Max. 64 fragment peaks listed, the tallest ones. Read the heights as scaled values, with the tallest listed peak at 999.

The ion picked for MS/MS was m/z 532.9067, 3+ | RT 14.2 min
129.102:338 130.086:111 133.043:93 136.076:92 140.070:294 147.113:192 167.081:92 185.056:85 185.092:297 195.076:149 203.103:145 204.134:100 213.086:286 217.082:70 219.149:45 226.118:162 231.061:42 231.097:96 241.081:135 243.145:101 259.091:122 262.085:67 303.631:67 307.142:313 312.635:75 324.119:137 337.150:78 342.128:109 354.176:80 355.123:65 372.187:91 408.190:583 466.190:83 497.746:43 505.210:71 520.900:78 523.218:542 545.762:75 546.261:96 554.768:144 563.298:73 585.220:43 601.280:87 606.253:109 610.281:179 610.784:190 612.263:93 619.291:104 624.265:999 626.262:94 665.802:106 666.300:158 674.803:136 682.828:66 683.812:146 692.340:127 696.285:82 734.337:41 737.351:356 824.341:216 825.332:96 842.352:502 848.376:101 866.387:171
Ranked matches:
1. ETEENKELTDTC[Carbamidomethyl]K | 99%
Modifications: carbamidomethylation on C12
Formula: C63H105N17O29S
Error: -0.1 ppm
Intensity explained: 70%
Species: Homo sapiens
Observed mass: 1595.698 Da
Order not shown by the fragments: none
Fragment assignments: 624.265 y(5) | 408.190 y(3) | 523.218 y(4) | 842.352 b(7)-H2O | 737.351 y(6) | 129.102 y(1)-H2O | 307.142 y(2) | 213.086 b(2)-H2O | 147.113 y(1) | 610.784 y(10)-NH3²⁺ | 610.281 y(10)-H2O²⁺ | 866.387 y(7) | 683.812 y(11)²⁺ | 203.103 a(2) | 554.768 y(9)²⁺ | 674.803 y(11)-H2O²⁺ | 241.081 internal-EE-H2O | 259.091 internal-EE | 130.086 y(1)-NH3 | 342.128 b(3)-H2O | 606.253 y(5)-H2O | 619.291 y(10)²⁺ | 243.145 internal-NK | 848.376 y(7)-H2O | 231.097 b(2) | 546.261 y(9)-NH3²⁺ | 133.043 imm(C(cam)) | 372.187 internal-ENK | 354.176 internal-ENK-H2O | 312.635 y(5)²⁺ | 545.762 y(9)-H2O²⁺ | 505.210 y(4)-H2O | 217.082 internal-TD | 303.631 y(5)-H2O²⁺ | 262.085 internal-TC[Carbamidomethyl] | 497.746 y(8)²⁺ | 585.220 b(5)-H2O | 734.337 y(12)²⁺

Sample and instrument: The sample material stems from Homo sapiens. Sample conditions: material: peripheral blood mononuclear cell nuclear extract; treatment: none (nuclear proteome); extract: nuclear extract, FASP digest; method: label-free, SAX fractionation; fraction: SAX pH 5. Enzymatic digestion was performed using trypsin. Fragmented using HCD.